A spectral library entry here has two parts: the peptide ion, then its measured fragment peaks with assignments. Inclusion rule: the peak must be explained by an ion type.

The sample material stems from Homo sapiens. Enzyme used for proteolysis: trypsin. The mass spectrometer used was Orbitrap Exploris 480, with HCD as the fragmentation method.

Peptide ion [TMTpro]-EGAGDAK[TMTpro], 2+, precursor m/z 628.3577
305.215 | 51 <whole tag>
406.263 | 19 <a1>
434.257 | 63 <b1>
451.320 | 53 <y1>
491.278 | 25 <b2>
522.357 | 90 <y2>
534.321 | 21 <a3>
562.315 | 30 <b3>
619.336 | 11 <b4>
637.384 | 11 <y3>
694.407 | 27 <y4>
734.364 | 100 <b5>
765.438 | 10 <y5>
805.401 | 24 <b6>
822.465 | 39 <y6>
Estimated confidence: very strong

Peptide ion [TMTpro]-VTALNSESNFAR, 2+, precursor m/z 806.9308
112.087 | 10 <immonium R-NH3>
120.081 | 19 <immonium F>
175.119 | 48 <y1>
305.215 | 100 <whole tag>
376.288 | 47 <a1>
404.283 | 47 <b1>
505.330 | 21 <b2>
576.367 | 24 <b3>
594.300 | 38 <y5>
689.451 | 13 <b4>
924.416 | 12 <y8>
1037.509 | 18 <y9>
1209.595 | 14 <y11>
1438.741 | 16 <b11>
Estimated confidence: very strong

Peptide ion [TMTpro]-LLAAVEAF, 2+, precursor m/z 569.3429
120.081 | 81 <immonium F>
166.087 | 32 <y1>
305.215 | 13 <whole tag>
418.299 | 29 <b1>
531.384 | 33 <b2>
602.421 | 65 <b3>
645.466 | 16 <a4>
673.457 | 100 <b4>
Estimated confidence: strong

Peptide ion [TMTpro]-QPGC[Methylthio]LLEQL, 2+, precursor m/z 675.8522
242.150 | 36 <y2-H2O>
243.134 | 41 <y2-NH3>
304.079 | 10 <int(PGC[Methylthio])>
305.215 | 13 <whole tag>
372.178 | 5 <y3-NH3>
405.278 | 23 <a1>
417.163 | 6 <int(PGC[Methylthio]L)>
433.273 | 100 <b1>
587.347 | 38 <b3>
708.350 | 18 <a4>
736.345 | 88 <b4>
821.436 | 9 <a5>
849.428 | 38 <b5>
962.512 | 4 <b6>
Estimated confidence: strong

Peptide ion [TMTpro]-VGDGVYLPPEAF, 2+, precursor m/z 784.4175
120.081 | 56 <immonium F>
136.076 | 55 <immonium Y>
166.086 | 30 <y1>
195.113 | 20 <int(PP)>
227.103 | 54 <int(PE)>
298.140 | 20 <int(PEA)>
305.214 | 33 <whole tag>
324.156 | 47 <int(PPE)>
395.193 | 38 <int(PPEA)>
404.284 | 24 <b1>
463.221 | 33 <y4>
560.272 | 74 <y5>
576.331 | 28 <b3>
633.352 | 50 <b4>
704.428 | 45 <a5>
732.421 | 100 <b5>
867.490 | 24 <a6>
895.487 | 69 <b6>
Estimated confidence: very strong